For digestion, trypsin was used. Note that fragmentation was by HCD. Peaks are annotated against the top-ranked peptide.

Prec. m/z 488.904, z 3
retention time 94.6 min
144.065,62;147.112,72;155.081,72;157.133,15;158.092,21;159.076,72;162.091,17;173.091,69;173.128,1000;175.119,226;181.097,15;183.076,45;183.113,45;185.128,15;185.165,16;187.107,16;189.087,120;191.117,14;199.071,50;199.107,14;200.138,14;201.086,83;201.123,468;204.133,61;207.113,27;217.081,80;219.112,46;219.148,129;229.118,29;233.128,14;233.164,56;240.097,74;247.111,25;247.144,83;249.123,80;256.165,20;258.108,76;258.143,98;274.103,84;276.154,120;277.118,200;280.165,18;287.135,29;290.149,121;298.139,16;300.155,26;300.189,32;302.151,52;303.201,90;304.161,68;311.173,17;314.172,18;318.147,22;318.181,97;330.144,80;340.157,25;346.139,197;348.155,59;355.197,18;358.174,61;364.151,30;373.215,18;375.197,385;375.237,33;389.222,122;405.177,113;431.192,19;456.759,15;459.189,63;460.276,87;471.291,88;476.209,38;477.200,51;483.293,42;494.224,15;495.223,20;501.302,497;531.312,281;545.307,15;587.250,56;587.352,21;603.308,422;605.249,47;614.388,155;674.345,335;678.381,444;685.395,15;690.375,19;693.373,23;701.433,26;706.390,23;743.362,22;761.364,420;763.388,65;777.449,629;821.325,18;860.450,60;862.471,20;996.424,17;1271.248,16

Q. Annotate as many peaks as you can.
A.
mz,ion
175.119,y1
304.161,y2
375.197,y3
603.308,y5
674.345,y6
860.450,y8
201.086,b2
348.155,b3
477.200,b4
605.249,b5
158.092,y1-NH3
287.135,y2-NH3
358.174,y3-NH3
743.362,y7-H2O
183.076,b2-H2O
330.144,b3-H2O
459.189,b4-H2O
587.250,b5-H2O
173.091,a2
258.143,VSA internal
274.103,SAD internal
300.155,ADI internal
314.172,IAE internal
405.177,FEQ internal
476.209,AFEQ internal

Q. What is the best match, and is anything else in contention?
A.
* EAFEQVSADIAER [99%]
Further peaks fit a co-eluting peptide: DTFIPTVGK, 2+, precursor 489.27. Ions: y1 147.112, y2 204.133, b2 217.081, y3 303.201, b3 364.151, y5 501.302, y6 614.388